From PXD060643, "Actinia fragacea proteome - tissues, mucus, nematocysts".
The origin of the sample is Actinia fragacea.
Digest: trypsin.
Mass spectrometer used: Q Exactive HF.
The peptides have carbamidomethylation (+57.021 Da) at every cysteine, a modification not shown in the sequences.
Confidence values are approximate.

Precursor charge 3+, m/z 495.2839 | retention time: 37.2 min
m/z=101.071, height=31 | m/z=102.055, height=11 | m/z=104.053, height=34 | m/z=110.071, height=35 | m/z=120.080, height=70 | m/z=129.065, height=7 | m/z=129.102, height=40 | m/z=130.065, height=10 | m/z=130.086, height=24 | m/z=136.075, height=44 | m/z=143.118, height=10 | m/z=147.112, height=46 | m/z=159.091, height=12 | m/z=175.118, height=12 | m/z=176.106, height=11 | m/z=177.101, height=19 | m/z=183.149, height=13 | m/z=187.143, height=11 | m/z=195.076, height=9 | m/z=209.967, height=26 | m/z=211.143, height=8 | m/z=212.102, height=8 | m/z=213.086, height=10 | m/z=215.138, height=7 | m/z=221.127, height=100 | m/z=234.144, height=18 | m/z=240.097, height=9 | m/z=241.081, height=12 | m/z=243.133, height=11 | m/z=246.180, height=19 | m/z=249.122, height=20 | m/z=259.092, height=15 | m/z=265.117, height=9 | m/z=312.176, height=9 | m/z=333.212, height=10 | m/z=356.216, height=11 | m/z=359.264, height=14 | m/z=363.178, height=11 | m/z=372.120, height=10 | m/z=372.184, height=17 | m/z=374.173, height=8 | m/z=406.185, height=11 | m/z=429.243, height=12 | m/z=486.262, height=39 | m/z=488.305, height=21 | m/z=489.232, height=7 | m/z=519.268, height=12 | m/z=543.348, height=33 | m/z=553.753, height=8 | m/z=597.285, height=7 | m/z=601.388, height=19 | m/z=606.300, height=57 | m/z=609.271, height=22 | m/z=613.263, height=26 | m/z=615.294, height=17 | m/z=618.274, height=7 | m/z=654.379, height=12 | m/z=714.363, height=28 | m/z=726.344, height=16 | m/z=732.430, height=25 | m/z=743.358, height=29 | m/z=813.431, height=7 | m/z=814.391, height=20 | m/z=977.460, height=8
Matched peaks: 147.112: y1, 234.144: y2, 333.212: y3, 543.348: y5, 615.294: b5, 714.363: b6, 813.431: b7, 129.102: y1-H2O, 130.086: y1-NH3, 215.138: y4-NH3^2, 654.379: y6-NH3, 597.285: b5-H2O, 101.071: imm. Q, 102.055: imm. E
Top candidate: KELEDVVQPIVSK (prob. 99%)
Chemical formula: C66H114N16O22 | Theoretical neutral mass: 1482.8294 Da | Explained intensity: 23% | Cleavages seen: 7 of 12 | Neutral mass: 1482.830 Da